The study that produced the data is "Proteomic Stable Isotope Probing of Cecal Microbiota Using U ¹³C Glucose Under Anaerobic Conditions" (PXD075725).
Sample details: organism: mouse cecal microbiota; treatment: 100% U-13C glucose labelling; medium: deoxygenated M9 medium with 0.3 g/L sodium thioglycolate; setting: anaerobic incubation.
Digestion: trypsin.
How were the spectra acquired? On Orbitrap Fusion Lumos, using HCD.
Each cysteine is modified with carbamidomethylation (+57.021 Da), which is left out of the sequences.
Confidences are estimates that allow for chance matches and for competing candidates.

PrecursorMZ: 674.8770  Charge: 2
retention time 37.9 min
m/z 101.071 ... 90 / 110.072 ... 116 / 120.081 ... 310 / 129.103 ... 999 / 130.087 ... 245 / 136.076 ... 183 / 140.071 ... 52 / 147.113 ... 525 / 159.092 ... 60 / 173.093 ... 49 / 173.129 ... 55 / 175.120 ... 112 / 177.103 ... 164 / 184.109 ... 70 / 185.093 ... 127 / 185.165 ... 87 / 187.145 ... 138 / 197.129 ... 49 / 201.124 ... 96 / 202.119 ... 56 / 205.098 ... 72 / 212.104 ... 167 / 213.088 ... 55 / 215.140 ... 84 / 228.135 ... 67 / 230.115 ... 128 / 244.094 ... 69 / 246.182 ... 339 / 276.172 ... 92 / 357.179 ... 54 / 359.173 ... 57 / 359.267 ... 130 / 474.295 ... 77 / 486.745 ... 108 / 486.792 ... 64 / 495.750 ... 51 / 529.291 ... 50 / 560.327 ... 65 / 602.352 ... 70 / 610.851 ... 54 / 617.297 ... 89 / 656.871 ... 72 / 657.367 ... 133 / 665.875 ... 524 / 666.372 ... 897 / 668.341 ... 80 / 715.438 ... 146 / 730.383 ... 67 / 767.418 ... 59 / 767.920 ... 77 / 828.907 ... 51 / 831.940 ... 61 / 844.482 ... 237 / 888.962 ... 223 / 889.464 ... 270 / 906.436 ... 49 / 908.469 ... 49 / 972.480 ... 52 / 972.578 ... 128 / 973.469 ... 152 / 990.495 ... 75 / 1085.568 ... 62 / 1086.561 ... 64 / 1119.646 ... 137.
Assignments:
147.113,y1 +K
246.182,y2 +V
359.267,y3 +I
474.295,y4 +D
602.352,y5 +Q
715.438,y6 +L
844.482,y7 +E
972.578,y8 +K
486.792,y8^2+
1119.646,y9 +F
560.327,y9^2+
610.851,y10^2+ +T
230.115,b2 +QT
990.495,b8
495.750,b8^2+
129.103,y1-H2O
130.087,y1-NH3
212.104,b2-H2O
213.088,b2-NH3
359.173,b3-H2O
617.297,b5-NH3
730.383,b6-NH3
972.480,b8-H2O
973.469,b8-NH3
486.745,b8-H2O^2+
1085.568,b9-H2O
1086.561,b9-NH3
101.071,a1
202.119,a2
665.875,parent-H2O^2+
666.372,parent-NH3^2+
244.094,int. QD
276.172,int. FK
357.179,int. LQD
120.081,immonium F
Proposed peptide: QTFKELQDIVK (0.99)
Molecular formula: C61H101N15O19; Theoretical neutral mass: 1347.7398 Da; Mass error: -0.3 ppm; Intensity explained: 70%; Bonds covered: 10 of 10; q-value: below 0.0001; Order not fixed by the main ion series: none